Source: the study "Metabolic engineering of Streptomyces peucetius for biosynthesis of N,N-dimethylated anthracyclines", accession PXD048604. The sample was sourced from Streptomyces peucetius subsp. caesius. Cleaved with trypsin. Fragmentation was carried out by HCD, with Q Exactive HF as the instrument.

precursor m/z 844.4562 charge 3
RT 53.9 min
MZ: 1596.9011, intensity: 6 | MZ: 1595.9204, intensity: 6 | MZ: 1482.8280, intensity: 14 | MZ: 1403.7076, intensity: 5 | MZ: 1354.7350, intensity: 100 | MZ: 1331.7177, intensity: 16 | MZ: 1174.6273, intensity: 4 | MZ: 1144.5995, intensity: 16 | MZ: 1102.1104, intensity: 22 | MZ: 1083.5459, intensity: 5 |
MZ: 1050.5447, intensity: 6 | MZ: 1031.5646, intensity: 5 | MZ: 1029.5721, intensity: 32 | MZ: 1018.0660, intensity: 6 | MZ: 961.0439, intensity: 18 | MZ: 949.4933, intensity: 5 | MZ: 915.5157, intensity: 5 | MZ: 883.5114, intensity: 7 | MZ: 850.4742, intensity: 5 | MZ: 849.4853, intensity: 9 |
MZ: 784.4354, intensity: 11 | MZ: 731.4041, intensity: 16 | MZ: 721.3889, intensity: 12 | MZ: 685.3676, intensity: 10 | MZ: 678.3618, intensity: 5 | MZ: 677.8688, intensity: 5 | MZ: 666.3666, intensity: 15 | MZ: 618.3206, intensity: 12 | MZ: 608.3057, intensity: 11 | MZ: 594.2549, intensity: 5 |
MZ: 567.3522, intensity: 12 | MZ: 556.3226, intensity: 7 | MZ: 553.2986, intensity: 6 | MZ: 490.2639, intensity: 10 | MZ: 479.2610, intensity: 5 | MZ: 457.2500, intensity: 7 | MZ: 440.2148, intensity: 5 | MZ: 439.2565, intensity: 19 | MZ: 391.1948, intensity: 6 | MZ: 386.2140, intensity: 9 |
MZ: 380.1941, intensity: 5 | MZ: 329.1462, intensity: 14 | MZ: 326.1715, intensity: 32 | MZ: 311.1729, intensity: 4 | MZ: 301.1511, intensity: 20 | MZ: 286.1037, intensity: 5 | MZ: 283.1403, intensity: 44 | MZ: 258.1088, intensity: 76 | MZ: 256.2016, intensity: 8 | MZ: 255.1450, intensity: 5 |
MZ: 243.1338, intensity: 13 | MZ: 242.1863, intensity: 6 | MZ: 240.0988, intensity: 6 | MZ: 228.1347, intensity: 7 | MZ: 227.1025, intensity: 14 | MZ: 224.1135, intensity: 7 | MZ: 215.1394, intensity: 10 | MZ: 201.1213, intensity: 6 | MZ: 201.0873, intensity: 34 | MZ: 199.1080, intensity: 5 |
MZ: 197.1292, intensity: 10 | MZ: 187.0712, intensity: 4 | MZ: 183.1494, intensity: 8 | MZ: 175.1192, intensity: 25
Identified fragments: y1 = 175.12; int EG = 187.07; int PV = 197.13; b2 = 201.09; int EL-28 = 215.14; int QV = 228.13; b3-18 = 240.10; int LK = 242.19; int EL = 243.13; b3 = 258.11; int PAN = 283.14; y5-17^2 = 301.15; int NPV = 311.17; int PVE = 326.17; b4 = 329.15; int PANP = 380.19; y3 = 391.19; int PVEL = 439.26; int NPVE = 440.21; int PANPV = 479.26; y4 = 490.26; int PVELK = 567.35; b7-17 = 594.25; int PANPVE = 608.31; y5 = 618.32; y13^2 = 677.87; y6 = 731.40; y18^2 = 961.04; y19^2 = 1018.07; y10 = 1029.57; y21^2 = 1102.11; y11 = 1144.60; y13 = 1354.74; y14 = 1482.83; y15 = 1595.92
Match: AEGAPANPVELKPIDGGALLQVTDR
Reliability: 99%
Also possible: none
Matched intensity: 74%; Bond coverage: 15 of 24; Precursor neutral mass: 2530.347 Da; Order not shown by the fragments: A1-E2, P5-A6, P8-E10, P13-I14, G16-L19, T23-D24